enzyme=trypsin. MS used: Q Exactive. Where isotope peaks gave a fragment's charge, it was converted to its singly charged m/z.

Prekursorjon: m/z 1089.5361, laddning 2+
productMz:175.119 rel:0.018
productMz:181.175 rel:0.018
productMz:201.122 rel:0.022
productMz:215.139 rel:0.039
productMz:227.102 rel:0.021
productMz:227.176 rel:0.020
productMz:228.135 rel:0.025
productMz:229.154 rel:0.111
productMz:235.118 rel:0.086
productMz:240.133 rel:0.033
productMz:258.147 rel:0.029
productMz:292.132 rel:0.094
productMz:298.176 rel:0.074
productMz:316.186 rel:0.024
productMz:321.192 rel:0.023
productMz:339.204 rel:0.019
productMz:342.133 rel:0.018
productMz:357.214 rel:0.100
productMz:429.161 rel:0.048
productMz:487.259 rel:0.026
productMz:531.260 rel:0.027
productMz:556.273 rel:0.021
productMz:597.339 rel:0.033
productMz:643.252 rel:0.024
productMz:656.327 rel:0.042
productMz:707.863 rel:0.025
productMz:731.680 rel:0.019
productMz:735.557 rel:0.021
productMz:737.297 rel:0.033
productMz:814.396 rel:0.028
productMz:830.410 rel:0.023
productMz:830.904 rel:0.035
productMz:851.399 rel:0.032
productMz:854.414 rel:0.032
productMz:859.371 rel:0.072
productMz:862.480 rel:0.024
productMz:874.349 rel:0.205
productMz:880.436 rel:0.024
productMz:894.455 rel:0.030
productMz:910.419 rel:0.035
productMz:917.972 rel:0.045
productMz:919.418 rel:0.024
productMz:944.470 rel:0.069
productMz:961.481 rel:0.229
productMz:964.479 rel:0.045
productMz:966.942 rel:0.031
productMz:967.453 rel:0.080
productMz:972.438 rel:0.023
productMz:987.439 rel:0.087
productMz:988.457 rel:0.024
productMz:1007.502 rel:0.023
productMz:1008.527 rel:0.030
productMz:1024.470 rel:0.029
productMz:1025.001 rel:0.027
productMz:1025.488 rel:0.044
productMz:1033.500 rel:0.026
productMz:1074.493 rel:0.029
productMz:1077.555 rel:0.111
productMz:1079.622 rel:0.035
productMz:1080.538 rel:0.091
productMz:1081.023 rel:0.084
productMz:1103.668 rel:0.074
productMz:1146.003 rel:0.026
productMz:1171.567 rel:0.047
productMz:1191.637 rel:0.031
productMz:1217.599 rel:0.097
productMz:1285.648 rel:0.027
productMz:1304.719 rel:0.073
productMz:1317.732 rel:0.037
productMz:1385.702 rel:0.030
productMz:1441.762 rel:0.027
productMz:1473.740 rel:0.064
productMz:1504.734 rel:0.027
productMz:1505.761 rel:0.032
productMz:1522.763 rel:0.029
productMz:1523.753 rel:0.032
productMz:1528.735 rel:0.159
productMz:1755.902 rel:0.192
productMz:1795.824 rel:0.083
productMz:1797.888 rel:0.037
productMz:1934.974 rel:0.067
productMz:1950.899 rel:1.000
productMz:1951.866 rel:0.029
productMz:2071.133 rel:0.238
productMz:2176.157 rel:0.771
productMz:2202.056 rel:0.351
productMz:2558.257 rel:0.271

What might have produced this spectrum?
KVPESDHTIALIHAGADMC[Carbamidomethyl]L
Chance of being right: 0.99

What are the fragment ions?
m/z 292.132: y2
m/z 429.161: int PESD
m/z 531.260: b10-NH3 2+
m/z 656.327: b6
m/z 737.297: y7
m/z 874.349: y8
m/z 966.942: y18-H2O 2+
m/z 987.439: y9
m/z 1007.502: b9
m/z 1025.488: y19 2+
m/z 1080.538: precursor-H2O 2+
m/z 1081.023: precursor-NH3 2+
m/z 1171.567: y11
m/z 1191.637: b11
m/z 1304.719: b12
m/z 1385.702: y13
m/z 1441.762: b13
m/z 1504.734: y14-H2O
m/z 1522.763: y14
m/z 1755.902: b17
m/z 1950.899: y18

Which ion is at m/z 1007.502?
That's b9 at m/z 1007.502, in other words the first 9 residues (KVPESDHTI), charge 1+.

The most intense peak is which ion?
What appears at m/z 1950.899 is y18, namely the last 18 residues (PESDHTIALIHAGADMCL), charge 1+.